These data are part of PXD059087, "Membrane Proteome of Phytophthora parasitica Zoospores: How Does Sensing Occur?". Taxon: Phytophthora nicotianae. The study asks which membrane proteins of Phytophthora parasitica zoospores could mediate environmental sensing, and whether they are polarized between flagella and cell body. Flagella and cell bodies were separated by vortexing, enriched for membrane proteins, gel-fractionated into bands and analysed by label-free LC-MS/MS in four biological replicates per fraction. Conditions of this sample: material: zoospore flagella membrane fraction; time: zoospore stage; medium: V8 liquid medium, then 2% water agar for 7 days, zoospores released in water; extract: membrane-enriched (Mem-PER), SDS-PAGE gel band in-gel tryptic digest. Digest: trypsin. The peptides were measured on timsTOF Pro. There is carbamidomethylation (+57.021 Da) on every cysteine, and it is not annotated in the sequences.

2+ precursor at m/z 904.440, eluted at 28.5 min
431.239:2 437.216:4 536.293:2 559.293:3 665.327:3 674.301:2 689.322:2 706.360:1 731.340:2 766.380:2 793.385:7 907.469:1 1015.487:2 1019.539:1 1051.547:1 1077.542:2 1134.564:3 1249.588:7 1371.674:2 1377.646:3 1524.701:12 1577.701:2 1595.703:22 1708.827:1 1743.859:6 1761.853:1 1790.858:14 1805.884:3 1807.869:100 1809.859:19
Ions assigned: 437.216 is y3; 536.293 is y4; 665.327 is y5; 793.385 is y6; 1077.542 is y9; 1134.564 is y10; 1249.588 is y11; 1377.646 is y12; 689.322 is y12++; 1524.701 is y13; 1595.703 is y14; 1708.827 is y15; 431.239 is b4; 559.293 is b5; 731.340 is b7; 1015.487 is b10; 1371.674 is b13; 1577.701 is y14-H2O; 1807.869 is prec
Peptide call: VIAM(+15.99)QN(+0.98)GGNIQEVFDR [0.99]
Modified residues: oxidation on M4 and deamidation on N6
Molecular formula: C76H122N22O27S
Explained intensity: 78%
Bonds covered: 11 of 15
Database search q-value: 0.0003
Residues the ladder does not order: G8-I10, F14-R16